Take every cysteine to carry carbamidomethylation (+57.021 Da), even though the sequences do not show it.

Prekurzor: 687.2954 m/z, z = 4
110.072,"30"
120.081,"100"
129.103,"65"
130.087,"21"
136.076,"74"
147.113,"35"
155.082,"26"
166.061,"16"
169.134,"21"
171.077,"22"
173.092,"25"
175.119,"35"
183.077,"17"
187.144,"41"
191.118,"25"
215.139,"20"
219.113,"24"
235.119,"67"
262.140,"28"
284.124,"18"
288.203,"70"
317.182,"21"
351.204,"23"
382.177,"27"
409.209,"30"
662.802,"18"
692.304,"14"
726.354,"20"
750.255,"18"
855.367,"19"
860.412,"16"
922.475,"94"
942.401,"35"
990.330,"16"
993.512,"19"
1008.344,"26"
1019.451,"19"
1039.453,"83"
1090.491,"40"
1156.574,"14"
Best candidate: EATLEECCAKDDPHACYSTVFDK 90%
Modified residues: only the fixed ones; Explained intensity: 39%; Backbone bonds with an ion: 6 of 22; Species: Bos taurus; Observed mass: 2745.152 Da; Residues the ladder does not order: E1-D12, P13-H14, C16-V20
Matched peaks: y1 = 147.11 | y2 = 262.14 | y3 = 409.21 | y8 = 1019.45 | y9 = 1090.49 | y11++ = 662.80 | y1-H2O = 129.10 | y1-NH3 = 130.09 | b2-H2O = 183.08 | b3-H2O = 284.12 | a2 = 173.09 | H immonium = 110.07 | F immonium = 120.08 | Y immonium = 136.08

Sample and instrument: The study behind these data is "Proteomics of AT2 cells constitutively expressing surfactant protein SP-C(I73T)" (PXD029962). Origin (species): Mus musculus. Sample details: strain: C57BL/6J; material: isolated lung alveolar type 2 cells; genotype: Sftpc I73T knock-in (I73T/CreERT). The peptides come from proteins digested with trypsin. The instrument was Q Exactive HF, and the fragmentation method was HCD.